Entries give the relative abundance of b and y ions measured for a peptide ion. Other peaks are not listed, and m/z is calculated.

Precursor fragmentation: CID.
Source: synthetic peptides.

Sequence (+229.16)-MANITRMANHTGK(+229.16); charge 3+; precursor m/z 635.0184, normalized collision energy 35
<pre>
336.206 4 (y4 2+)
361.211 13 (b1)
376.276 29 (y1)
428.746 4 (y6 2+)
432.248 9 (b2)
433.297 23 (y2)
458.765 13 (b6 2+)
494.266 6 (y7 2+)
524.286 5 (b7 2+)
534.345 24 (y3)
546.291 26 (b3)
559.804 8 (b8 2+)
572.316 13 (y8 2+)
616.826 100 (b9 2+)
622.840 45 (y9 2+)
659.375 5 (b4)
671.404 27 (y4)
679.382 8 (y10 2+)
685.355 15 (b10 2+)
736.404 23 (y11 2+)
760.422 13 (b5)
764.390 22 (b12 2+)
771.922 46 (y12 2+)
785.447 6 (y5)
856.484 12 (y6)
987.524 6 (y7)
1118.601 3 (b8)
1232.644 4 (b9)
1369.703 3 (b10)
1470.751 1 (b11)
</pre>

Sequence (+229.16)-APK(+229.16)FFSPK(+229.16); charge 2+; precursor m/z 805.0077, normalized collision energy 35
<pre>
301.207 6 (b1)
376.276 4 (y1)
473.328 19 (y2)
525.331 1 (b5 2+)
560.361 6 (y3)
568.847 2 (b6 2+)
606.381 1 (y6 2+)
654.908 100 (y7 2+)
707.429 5 (y4)
755.518 5 (b3)
854.497 6 (y5)
902.586 4 (b4)
1049.655 8 (b5)
1136.687 13 (b6)
1308.808 23 (y7)
</pre>

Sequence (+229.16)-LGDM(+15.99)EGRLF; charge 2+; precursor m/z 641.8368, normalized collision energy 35
<pre>
279.170 1 (y2)
343.254 6 (b1)
400.276 4 (b2)
470.713 14 (y8 2+)
492.293 24 (y4)
502.755 16 (b7 2+)
515.303 100 (b3)
559.297 26 (b8 2+)
621.336 4 (y5)
662.338 4 (b4)
768.371 55 (y6)
791.381 12 (b5)
848.402 2 (b6)
883.398 2 (y7)
940.419 6 (y8)
</pre>

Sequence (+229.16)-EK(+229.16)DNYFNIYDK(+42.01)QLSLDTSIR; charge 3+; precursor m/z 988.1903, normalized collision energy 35
<pre>
359.213 2 (b1)
375.235 9 (y3)
416.252 52 (b3 2+)
452.759 2 (y8 2+)
473.274 10 (b4 2+)
476.283 30 (y4)
516.788 3 (y9 2+)
554.806 16 (b5 2+)
591.310 15 (y5)
601.841 3 (y10 2+)
628.340 13 (b6 2+)
659.354 4 (y11 2+)
685.361 100 (b7 2+)
704.394 12 (y6)
741.903 65 (b8 2+)
791.426 72 (y7)
823.435 35 (b9 2+)
831.498 18 (b3)
880.948 82 (b10 2+)
904.510 39 (y8)
927.983 2 (y15 2+)
945.541 19 (b4)
966.001 45 (b11 2+)
1030.031 74 (b12 2+)
1032.568 22 (y9)
1086.573 58 (b13 2+)
1108.604 3 (b5)
1124.050 3 (y18 2+)
1130.089 9 (b14 2+)
1186.631 3 (b15 2+)
1202.674 26 (y10)
1244.144 44 (b16 2+)
1255.672 3 (b6)
1294.668 1 (b17 2+)
1302.679 2 (y19 2+)
1317.701 22 (y11)
1338.184 5 (b18 2+)
1369.715 8 (b7)
1394.726 11 (b19 2+)
1480.764 13 (y12)
1482.799 16 (b8)
1593.848 7 (y13)
1707.891 1 (y14)
1760.890 6 (b10)
1930.995 2 (b11)
</pre>

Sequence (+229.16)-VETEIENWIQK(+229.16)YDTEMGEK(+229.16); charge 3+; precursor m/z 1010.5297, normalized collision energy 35
<pre>
329.239 11 (b1)
376.276 36 (y1)
458.281 18 (b2)
505.318 4 (y2)
559.329 14 (b3)
562.340 21 (y3)
601.284 4 (y8 2+)
688.371 32 (b4)
693.380 36 (y4)
779.913 29 (y9 2+)
801.456 29 (b5)
822.423 18 (y5)
843.942 32 (y10 2+)
900.484 32 (y11 2+)
915.014 29 (b11 2+)
923.471 100 (y6)
930.498 39 (b6)
993.524 36 (y12 2+)
996.546 18 (b12 2+)
1038.497 25 (y7)
1044.541 29 (b7)
1050.545 36 (y13 2+)
1054.059 79 (b13 2+)
1104.583 7 (b14 2+)
1115.067 25 (y14 2+)
1169.104 21 (b15 2+)
1171.609 18 (y15 2+)
1201.561 36 (y8)
1230.620 18 (b8)
1234.625 25 (b16 2+)
1236.130 14 (y16 2+)
1263.135 14 (b17 2+)
1286.654 43 (y17 2+)
1327.657 54 (b18 2+)
1343.704 29 (b9)
1351.175 32 (y18 2+)
1471.763 14 (b10)
1558.819 11 (y9)
</pre>

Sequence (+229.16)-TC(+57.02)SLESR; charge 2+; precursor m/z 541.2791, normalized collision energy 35
<pre>
175.119 4 (y1)
262.151 61 (y2)
331.218 4 (b1)
376.174 2 (y6 2+)
391.194 1 (y3)
491.249 4 (b2)
504.278 4 (y4)
578.281 7 (b3)
591.310 2 (y5)
691.365 15 (b4)
751.340 5 (y6)
820.407 100 (b5)
907.439 10 (b6)
</pre>

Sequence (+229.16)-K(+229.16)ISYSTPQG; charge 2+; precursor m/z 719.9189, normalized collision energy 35
<pre>
301.151 55 (y3)
402.198 5 (y4)
475.807 17 (b4 2+)
519.323 38 (b5 2+)
569.847 93 (b6 2+)
587.428 18 (b1)
618.374 6 (b7 2+)
652.294 2 (y6)
682.403 100 (b8 2+)
700.512 10 (b2)
787.544 8 (b3)
852.410 1 (y8)
950.608 17 (b4)
1037.640 23 (b5)
1138.687 97 (b6)
</pre>

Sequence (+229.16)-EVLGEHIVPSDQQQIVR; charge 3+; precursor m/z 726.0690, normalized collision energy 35
<pre>
571.365 2 (b3)
628.387 2 (b4)
643.389 1 (y5)
703.380 5 (b11 2+)
757.429 25 (b5)
771.447 7 (y6)
831.438 1 (b13 2+)
886.474 2 (y7)
894.488 8 (b6)
895.468 5 (b14 2+)
952.010 1 (b15 2+)
973.506 4 (y8)
1001.544 2 (b16 2+)
1007.572 4 (b7)
1070.559 100 (y9)
1106.641 7 (b8)
1169.627 19 (y10)
1282.711 2 (y11)
</pre>